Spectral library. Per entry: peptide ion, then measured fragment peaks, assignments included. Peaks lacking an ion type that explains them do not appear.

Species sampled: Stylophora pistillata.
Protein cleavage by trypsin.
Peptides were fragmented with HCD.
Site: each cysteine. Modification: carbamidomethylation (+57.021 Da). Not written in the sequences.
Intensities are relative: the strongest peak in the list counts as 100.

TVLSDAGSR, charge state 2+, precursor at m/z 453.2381
173.128[100] (a2)
175.119[4] (y1)
201.123[40] (b2)
314.208[2] (b3)
319.173[3] (y3)
390.209[27] (y4)
505.236[10] (y5)
592.269[35] (y6)
687.345[5] (y7-H2O)
688.328[3] (y7-NH3)
705.352[97] (y7)
Assignment confidence: firm, 99%

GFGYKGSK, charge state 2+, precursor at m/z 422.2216
120.081[46] (immonium F)
129.102[29] (y1-H2O)
130.087[5] (y1-NH3)
136.076[4] (immonium Y)
147.113[6] (y1)
177.102[100] (a2)
205.097[16] (b2)
234.144[2] (y2)
262.118[5] (b3)
273.157[1] (y3-H2O)
291.166[16] (y3)
320.177[10] (y6(2+))
349.188[1] (GYK internal)
393.711[15] (y7(2+))
401.251[3] (y4-H2O)
406.207[4] (GYKG internal)
419.261[10] (y4)
582.327[8] (y5)
621.337[10] (y6-H2O)
639.347[77] (y6)
Assignment confidence: firm, 99%

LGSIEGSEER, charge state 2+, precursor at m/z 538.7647
143.118[7] (a2)
171.113[22] (b2)
173.128[49] (SI-CO internal)
175.118[11] (y1)
183.112[6] (SI-H2O internal)
201.123[17] (SI internal)
215.138[7] (IE-CO internal)
240.134[20] (b3-H2O)
243.133[6] (IE internal)
258.145[24] (b3)
304.162[12] (y2)
353.219[4] (b4-H2O)
577.257[67] (y5)
688.286[14] (y6-H2O)
706.300[100] (y6)
819.385[23] (y7)
906.414[19] (y8)
963.437[45] (y9)
Assignment confidence: firm, 99%